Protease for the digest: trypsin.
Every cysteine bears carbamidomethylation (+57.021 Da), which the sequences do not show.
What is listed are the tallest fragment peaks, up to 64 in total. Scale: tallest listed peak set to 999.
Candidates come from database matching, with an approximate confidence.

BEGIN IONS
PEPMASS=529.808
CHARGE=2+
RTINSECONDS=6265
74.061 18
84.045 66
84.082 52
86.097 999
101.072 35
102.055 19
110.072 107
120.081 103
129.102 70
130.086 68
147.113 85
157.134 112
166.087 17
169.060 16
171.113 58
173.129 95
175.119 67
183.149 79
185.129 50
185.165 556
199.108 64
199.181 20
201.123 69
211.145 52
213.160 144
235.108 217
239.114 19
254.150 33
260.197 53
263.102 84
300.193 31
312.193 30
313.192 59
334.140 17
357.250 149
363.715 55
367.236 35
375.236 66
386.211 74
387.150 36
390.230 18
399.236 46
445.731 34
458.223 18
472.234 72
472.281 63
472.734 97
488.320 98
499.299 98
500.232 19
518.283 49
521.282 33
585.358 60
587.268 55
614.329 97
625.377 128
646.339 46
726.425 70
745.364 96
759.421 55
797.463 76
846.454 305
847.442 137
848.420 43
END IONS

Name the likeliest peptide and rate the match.
VLSLQEEIK [99%]

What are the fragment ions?
- 147.113: y1
- 260.197: y2
- 518.283: y4
- 646.339: y5
- 759.421: y6
- 846.454: y7
- 213.160: b2
- 300.193: b3
- 129.102: y1-H2O
- 130.086: y1-NH3
- 185.165: a2
- 173.129: internal-LS-CO
- 201.123: internal-LS
- 387.150: internal-QEE
- 458.223: internal-SLQE
- 500.232: internal-LQEE
- 84.045: imm E-H2O
- 84.082: imm K-NH3
- 86.097: imm L/I
- 101.072: imm Q
- 102.055: imm E
Probably mixed in: LPTMDIGGPR, charge 2, m/z 528.78; its peaks: y1 175.119, b2 211.145, b3 312.193, y4 386.211, y5 499.299, y6 614.329, y7 745.364